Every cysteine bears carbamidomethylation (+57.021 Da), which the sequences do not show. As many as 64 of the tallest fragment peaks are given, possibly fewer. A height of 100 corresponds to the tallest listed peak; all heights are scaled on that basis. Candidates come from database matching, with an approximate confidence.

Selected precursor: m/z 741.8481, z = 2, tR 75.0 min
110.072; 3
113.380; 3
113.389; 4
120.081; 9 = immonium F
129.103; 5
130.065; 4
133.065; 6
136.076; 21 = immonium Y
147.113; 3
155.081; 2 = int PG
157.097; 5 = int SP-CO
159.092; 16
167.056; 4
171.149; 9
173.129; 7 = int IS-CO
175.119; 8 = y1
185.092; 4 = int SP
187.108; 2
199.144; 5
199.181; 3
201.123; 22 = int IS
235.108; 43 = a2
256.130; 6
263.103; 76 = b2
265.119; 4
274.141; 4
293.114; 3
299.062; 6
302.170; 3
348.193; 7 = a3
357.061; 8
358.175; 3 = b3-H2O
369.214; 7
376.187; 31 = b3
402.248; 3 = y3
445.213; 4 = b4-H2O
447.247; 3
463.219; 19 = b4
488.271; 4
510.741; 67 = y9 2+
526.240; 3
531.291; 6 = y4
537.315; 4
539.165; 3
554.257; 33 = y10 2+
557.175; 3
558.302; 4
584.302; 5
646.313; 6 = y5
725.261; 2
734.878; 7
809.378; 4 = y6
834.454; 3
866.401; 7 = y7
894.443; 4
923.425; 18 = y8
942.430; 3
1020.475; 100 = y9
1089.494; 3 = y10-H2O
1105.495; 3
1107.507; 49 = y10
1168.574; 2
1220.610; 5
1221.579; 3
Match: DFISPGGYDENIR
ID confidence: secure
Runners-up: nothing close
Calculated monoisotopic mass: 1481.6787 Da; Explained intensity: 77%; Observed mass: 1481.682 Da

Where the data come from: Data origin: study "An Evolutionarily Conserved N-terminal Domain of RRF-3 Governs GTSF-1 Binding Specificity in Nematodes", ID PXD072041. Species in the dataset: Caenorhabditis briggsae and Pristionchus pacificus. Sample details: material: whole animals (gravid adults); genotype: wild type; treatment: IgG control (rabbit IgG); time: adult; extract: immunoprecipitation. The digesting enzyme was trypsin. The instrument in this experiment was Q Exactive Plus; ions were fragmented by HCD.